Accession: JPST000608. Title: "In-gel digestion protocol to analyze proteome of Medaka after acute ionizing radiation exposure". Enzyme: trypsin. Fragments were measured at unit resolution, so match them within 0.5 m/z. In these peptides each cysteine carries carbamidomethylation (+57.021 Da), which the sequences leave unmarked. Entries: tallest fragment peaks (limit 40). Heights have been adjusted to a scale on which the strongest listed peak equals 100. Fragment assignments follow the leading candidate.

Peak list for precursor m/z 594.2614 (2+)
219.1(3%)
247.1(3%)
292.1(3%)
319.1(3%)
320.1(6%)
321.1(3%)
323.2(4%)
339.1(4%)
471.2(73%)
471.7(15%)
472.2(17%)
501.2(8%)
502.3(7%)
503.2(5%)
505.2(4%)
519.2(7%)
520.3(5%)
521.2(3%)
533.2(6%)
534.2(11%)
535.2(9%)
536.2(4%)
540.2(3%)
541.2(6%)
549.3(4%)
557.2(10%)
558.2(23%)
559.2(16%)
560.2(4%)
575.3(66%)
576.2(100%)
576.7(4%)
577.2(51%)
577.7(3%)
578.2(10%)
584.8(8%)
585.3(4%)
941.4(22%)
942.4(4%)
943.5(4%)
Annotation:
534.2  y5+
941.4  y8+ +PFY
471.2  y8++
247.1  b2+ +DM
219.1  a2+
585.3  precursor-H2O++
942.4  y8+ M+1
Best match: DMPFYGGLCK (confidence 0.60); or something else (confidence 0.40)
Observed mass: 1186.508 Da